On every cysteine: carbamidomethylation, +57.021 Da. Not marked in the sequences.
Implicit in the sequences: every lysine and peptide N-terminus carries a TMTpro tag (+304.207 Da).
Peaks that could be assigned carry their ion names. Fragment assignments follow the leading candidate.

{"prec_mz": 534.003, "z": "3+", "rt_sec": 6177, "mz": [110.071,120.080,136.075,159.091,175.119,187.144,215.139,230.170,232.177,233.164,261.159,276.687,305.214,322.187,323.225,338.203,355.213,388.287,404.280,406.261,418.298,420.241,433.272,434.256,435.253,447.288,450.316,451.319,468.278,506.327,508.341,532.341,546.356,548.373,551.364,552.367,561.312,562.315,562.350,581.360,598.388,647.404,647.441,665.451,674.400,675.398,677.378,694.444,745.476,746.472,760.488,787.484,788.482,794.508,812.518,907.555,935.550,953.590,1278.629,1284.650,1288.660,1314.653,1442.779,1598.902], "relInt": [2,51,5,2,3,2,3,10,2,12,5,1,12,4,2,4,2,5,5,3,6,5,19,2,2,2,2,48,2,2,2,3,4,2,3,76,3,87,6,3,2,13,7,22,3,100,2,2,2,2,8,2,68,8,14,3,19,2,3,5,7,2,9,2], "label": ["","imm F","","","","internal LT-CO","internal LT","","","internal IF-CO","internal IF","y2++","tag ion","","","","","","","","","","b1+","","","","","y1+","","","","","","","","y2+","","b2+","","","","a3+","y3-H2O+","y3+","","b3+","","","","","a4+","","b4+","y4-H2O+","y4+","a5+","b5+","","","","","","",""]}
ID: QELIFLTK, probability 0.99
PTMs: only the fixed ones
Formula: C63[13C]14H128N12[15N]4O19
Monoisotopic mass: 1598.9893 Da
Intensity explained: 80%
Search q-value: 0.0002
Taxon: Mus musculus
Precursor neutral mass: 1598.987 Da

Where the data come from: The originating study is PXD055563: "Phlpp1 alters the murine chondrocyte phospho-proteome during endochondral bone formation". The specimen is from Mus musculus. Sample conditions: material: chondrocytes; extract: total protein (unenriched); fraction: 03. Digestion of the proteins employed trypsin. The instrument in this experiment was Orbitrap Fusion Lumos.